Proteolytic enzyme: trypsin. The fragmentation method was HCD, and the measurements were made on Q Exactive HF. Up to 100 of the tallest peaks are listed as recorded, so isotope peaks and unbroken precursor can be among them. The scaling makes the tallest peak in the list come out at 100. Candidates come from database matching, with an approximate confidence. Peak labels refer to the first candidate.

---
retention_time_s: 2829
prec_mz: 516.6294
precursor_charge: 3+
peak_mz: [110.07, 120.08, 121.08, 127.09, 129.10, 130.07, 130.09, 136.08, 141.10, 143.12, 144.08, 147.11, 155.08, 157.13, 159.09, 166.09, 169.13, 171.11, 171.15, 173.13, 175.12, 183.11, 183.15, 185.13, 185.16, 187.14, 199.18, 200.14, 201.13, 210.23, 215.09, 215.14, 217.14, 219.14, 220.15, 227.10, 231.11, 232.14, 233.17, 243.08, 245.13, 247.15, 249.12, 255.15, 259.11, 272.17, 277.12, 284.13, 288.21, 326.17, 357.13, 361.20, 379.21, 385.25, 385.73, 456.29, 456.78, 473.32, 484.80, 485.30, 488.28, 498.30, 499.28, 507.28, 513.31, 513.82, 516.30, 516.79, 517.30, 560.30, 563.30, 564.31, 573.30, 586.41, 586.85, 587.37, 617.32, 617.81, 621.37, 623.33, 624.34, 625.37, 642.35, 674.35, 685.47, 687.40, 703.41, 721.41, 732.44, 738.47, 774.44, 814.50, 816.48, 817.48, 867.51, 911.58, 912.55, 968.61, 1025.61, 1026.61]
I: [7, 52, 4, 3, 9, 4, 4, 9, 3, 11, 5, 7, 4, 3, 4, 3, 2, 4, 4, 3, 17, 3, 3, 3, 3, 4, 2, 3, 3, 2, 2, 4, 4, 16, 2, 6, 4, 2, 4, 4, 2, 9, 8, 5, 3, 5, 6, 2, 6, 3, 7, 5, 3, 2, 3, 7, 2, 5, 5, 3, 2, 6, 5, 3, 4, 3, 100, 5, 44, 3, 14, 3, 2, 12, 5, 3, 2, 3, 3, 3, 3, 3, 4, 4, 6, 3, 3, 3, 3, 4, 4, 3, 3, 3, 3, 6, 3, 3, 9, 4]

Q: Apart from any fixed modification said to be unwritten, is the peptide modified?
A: Modified: yes (carbamidomethylation on K11).

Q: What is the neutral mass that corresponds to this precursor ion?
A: Evaluating 3 × (m/z − 1.00728) gives 1546.866 Da.

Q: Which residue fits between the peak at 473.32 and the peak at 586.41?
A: The separation is 113.09, consistent with leucine or isoleucine (L/I) at residue mass 113.08.

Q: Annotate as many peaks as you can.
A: 175.12 = y1; 288.21 = y2; 473.32 = y3; 586.41 = y4; 685.47 = y5; 814.50 = y6; 911.58 = y7; 456.29 = y7++; 968.61 = y8; 484.80 = y8++; 1025.61 = y9; 513.31 = y9++; 586.85 = y10++; 247.15 = b2; 642.35 = y11-H2O++; 774.44 = precursor++; 326.17 = int(PEV); 120.08 = imm F; 121.08 = imm F iso1; 485.30 = y8++ iso1; 1026.61 = y9 iso1

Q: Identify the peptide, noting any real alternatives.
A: VFEFGGPEVLK[+57.0215]LR, probability 90%